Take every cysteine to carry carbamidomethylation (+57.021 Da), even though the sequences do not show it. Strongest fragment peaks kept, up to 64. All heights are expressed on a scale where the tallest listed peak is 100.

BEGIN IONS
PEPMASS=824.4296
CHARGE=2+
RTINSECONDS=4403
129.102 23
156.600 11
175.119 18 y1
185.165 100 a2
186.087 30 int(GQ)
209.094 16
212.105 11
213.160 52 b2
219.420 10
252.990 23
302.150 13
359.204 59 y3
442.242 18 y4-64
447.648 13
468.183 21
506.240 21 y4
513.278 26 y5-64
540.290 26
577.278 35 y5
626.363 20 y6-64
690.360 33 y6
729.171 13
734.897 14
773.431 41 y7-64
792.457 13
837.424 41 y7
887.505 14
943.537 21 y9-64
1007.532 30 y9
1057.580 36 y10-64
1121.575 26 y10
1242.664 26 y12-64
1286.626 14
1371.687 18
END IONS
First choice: VIEGQNGLFIAM[+15.9949]PSR [secure]
PTMs: oxidation on M12
Elemental formula: C72H118N20O22S
Error: -0.2 ppm
Share of listed intensity explained: 71%
Bonds covered: 9 of 14
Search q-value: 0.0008

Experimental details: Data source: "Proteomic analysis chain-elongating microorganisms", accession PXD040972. A chain-elongating enrichment culture dominated by Clostridium kluyveri was grown in batch bioreactors with ethanol as the only substrate (or with added acetate or butyrate) to test whether the catabolic stoichiometry shifts, for example to direct ethanol-to-hexanoate conversion. Whole-cell shotgun proteomics compared biomass from the inoculum with samples taken at the start of later metabolic phases of the ethanol-only batch, each injected in technical replicate. Cell pellets lysed by bead beating in TEAB/NaDOC/B-PER, TCA precipitation, reduction, alkylation, trypsin digestion, HLB SPE; nanoLC C18 (EASY-nLC 1200) with Q Exactive Plus Orbitrap, DDA top 10, label-free quantification. Recorded for this sample: organism: Clostridium kluyveri-dominated enrichment culture; material: cell pellet; medium: mineral medium. Peptides were produced with trypsin as the protease. Note that fragmentation was by HCD.